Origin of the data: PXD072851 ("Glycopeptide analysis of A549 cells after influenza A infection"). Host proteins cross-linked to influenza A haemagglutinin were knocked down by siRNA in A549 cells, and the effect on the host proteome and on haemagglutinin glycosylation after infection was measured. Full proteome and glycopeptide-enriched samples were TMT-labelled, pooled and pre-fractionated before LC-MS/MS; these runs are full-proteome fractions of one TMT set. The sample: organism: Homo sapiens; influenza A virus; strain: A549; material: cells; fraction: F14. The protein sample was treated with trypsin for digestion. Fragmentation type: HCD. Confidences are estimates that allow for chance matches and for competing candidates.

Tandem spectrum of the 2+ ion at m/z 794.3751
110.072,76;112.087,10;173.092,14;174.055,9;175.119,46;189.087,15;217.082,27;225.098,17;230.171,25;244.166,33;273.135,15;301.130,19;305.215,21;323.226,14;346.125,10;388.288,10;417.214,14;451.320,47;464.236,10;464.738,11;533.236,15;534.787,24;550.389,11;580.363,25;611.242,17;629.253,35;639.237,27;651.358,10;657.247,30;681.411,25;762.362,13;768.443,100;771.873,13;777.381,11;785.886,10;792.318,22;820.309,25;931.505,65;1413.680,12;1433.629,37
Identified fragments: 451.32 y1 | 580.36 y2 | 681.41 y3 | 768.44 y4 | 931.51 y5 | 534.79 y6++ | 217.08 b2 | 346.13 b3 | 657.25 b6 | 820.31 b7 | 639.24 b6-H2O | 189.09 a2 | 629.25 a6 | 792.32 a7 | 225.10 internal SH | 273.14 internal HY-CO | 301.13 internal HY | 110.07 imm H | 305.22 tag ion
Likeliest peptide: SEESSHYSTEK(tmtpro) (99%)
Mods: a TMTpro tag on K11; Elemental formula: C60[13C]7H103N15[15N]2O27; Calculated monoisotopic mass: 1586.7385 Da; Precursor error: -1.8 ppm; From protein: Double-stranded RNA-specific adenosine deaminase (ADAR, P55265); Precursor neutral mass: 1586.736 Da